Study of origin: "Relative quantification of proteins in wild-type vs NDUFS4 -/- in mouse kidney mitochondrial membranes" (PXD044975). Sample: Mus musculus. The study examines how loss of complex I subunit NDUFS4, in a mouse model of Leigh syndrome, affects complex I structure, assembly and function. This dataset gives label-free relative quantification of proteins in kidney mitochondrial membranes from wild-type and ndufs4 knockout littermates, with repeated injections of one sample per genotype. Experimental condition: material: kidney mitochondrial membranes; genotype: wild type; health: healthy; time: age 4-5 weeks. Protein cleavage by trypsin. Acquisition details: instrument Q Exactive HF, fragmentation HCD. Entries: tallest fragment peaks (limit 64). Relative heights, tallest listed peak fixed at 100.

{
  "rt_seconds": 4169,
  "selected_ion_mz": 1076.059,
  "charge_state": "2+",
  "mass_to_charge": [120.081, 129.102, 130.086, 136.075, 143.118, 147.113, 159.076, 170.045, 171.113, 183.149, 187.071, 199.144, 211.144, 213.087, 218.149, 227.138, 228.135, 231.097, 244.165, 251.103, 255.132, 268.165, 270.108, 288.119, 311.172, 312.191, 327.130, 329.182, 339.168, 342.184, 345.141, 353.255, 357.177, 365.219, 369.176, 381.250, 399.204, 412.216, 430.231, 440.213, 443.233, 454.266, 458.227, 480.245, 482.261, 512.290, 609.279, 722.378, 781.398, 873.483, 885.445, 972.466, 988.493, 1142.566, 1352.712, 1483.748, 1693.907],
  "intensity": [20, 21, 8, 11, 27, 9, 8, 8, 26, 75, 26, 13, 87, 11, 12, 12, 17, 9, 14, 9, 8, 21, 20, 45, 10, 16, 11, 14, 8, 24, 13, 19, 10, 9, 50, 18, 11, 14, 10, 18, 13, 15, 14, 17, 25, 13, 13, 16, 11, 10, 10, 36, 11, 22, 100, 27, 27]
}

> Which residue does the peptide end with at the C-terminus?
K, that is, lysine.

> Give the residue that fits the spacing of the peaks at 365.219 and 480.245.
The difference is 115.026, which corresponds to aspartate (D), residue mass 115.027.

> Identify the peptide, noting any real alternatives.
1. GIGETPIMPLGISYIEDFAK | 99%

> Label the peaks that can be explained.
120.081 [immonium F], 129.102 [y1-H2O], 130.086 [y1-NH3], 136.075 [immonium Y], 143.118 [a2], 147.113 [y1], 159.076 [internal-GE-CO], 171.113 [b2], 183.149 [internal-PI-CO], 187.071 [internal-GE], 211.144 [internal-PI], 213.087 [internal-ET-H2O], 218.149 [y2], 228.135 [b3], 231.097 [internal-ET], 251.103 [internal-SY], 268.165 [internal-PLG], 270.108 [internal-GET-H2O], 288.119 [internal-GET], 312.191 [internal-TPI], 329.182 [a4], 339.168 [b4-H2O], 342.184 [internal-PIM], 357.177 [b4], 365.219 [y3], 381.250 [internal-PLGI], 399.204 [internal-MPLG], 430.231 [a5], 440.213 [b5-H2O], 443.233 [internal-TPIM], 458.227 [b5], 480.245 [y4], 609.279 [y5], 722.378 [y6], 781.398 [b8-H2O], 885.445 [y7], 972.466 [y8], 1142.566 [y10], 1352.712 [y12], 1483.748 [y13], 1693.907 [y15]

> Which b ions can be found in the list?
b2, b3, b4 and b5.

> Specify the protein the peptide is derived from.
Solute carrier organic anion transporter family member 1A1 (Slco1a1, Q9QXZ6), residues 169 to 188 (shared; other genes: 2).